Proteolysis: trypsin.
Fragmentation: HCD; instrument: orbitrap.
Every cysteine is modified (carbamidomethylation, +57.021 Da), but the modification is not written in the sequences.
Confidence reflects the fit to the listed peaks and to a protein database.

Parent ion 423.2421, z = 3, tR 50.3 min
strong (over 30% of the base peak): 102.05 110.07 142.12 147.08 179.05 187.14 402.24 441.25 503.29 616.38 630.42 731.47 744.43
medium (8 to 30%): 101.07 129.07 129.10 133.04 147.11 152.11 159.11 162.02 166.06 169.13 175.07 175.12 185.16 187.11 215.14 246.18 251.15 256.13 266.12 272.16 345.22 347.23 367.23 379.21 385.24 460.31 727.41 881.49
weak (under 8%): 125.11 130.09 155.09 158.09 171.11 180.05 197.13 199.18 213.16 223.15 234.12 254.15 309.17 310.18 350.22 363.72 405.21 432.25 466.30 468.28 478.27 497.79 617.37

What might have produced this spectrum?
SSVIHQLTGGLR (0.99)

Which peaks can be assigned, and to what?
Q immonium = 101.07, H immonium = 110.07, a(2) = 147.08, y(1)-NH3 = 158.09, SV-CO internal = 159.11, GL internal = 171.11, b(2) = 175.07, y(1) = 175.12, VI-CO internal = 185.16, SV internal = 187.11, LT-CO internal = 187.14, LT-H2O internal = 197.13, VI internal = 213.16, LT internal = 215.14, IH-CO internal = 223.15, IH internal = 251.15, LTG-H2O internal = 254.15, b(3)-H2O = 256.13, HQ internal = 266.12, LTG internal = 272.16, y(3) = 345.22, VIH internal = 350.22, y(7)-H2O++ = 363.72, IHQ internal = 379.21, y(4) = 402.24, y(8)-H2O++ = 432.25, y(8)++ = 441.25, y(9)++ = 497.79, y(5) = 503.29, y(6) = 616.38, y(7)-NH3 = 727.41, y(7) = 744.43, y(8) = 881.49